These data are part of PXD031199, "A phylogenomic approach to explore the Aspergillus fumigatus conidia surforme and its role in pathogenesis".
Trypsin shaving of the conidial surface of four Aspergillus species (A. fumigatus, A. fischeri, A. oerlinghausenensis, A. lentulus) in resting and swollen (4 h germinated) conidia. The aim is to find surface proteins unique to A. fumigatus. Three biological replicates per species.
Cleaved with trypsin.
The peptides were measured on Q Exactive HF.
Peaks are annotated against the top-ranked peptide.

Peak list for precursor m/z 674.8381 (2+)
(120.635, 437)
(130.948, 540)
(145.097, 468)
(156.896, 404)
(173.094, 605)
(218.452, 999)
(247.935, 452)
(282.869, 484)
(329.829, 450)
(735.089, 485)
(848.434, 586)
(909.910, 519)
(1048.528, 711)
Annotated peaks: 848.434 = y7+ | 1048.528 = y9+ +AE | 173.094 = b2+ +TA | 145.097 = a2+
Proposed peptide: TAQAEGVMSLWR
Confidence: 75%
Lower-ranked matches: other (25%)
Neutral mass: 1347.662 Da